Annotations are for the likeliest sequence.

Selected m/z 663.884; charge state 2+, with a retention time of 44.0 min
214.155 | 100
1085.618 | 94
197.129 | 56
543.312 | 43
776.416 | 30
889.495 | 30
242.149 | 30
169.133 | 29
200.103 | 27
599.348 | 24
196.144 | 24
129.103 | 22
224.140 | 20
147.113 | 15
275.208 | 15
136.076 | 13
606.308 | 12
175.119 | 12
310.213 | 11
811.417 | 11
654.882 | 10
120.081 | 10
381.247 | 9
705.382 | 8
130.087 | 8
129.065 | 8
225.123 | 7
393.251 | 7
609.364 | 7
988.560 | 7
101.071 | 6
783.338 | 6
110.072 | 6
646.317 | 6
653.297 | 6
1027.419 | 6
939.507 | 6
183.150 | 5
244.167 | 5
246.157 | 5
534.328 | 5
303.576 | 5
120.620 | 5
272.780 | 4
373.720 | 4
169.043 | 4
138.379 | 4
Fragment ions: y1 = 147.113, y2 = 275.208, y5 = 606.308, y6 = 705.382, y7 = 776.416, y8 = 889.495, y9 = 988.560, y10 = 1085.618, y10++ = 543.312, b2 = 242.149, y1-H2O = 129.103, y1-NH3 = 130.087, b2-H2O = 224.140, b2-NH3 = 225.123, b5-NH3 = 534.328, a1 = 101.071, a2 = 214.155, precursor-H2O++ = 654.882, int PV-CO = 169.133, int PV = 197.129, int IPV = 310.213, int PVIA = 381.247, int PVIAVE = 609.364
Interpretation: QIPVIAVESDKK
Estimated confidence: 0.99
Share of listed intensity explained: 73%
Cleavages seen: 8 of 11
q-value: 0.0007
From protein: Peroxisomal bifunctional enzyme (EHHADH, A0AAA9SND8)
Measured neutral mass: 1325.753 Da
Specificity: one end was not made by the enzyme

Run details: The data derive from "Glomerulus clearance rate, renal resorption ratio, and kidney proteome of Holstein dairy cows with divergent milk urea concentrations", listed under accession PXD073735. Sample source (organism): Bos taurus. Sample conditions: strain: German Holstein; material: kidney cortex and medulla; medium: total mixed ration, 15% crude protein. Enzyme: trypsin. MS instrument: Q Exactive HF.